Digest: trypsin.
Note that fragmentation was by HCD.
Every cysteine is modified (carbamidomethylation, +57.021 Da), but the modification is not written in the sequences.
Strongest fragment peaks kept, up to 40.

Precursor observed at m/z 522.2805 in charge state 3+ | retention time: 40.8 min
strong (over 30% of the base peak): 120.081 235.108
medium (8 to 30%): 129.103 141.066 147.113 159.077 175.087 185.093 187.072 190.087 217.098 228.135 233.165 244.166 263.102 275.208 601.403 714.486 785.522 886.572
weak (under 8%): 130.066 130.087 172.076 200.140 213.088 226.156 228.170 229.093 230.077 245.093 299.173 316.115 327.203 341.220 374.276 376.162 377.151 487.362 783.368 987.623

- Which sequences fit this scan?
  1. DFGEETTALNIVKK | 0.99

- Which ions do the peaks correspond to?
  y(1) at 147.113 | y(2) at 275.208 | y(3) at 374.276 | y(4) at 487.362 | y(5) at 601.403 | y(6) at 714.486 | y(7) at 785.522 | y(8) at 886.572 | y(9) at 987.623 | b(2) at 263.102 | y(1)-H2O at 129.103 | y(1)-NH3 at 130.087 | b(2)-H2O at 245.093 | a(2) at 235.108 | int. GE-CO at 159.077 | int. GE at 187.072 | int. LN-CO at 200.140 | int. LN at 228.135 | int. VK at 228.170 | int. ALN at 299.173 | int. GEE at 316.115 | int. NIV at 327.203 | int. LNI at 341.220 | imm(F) at 120.081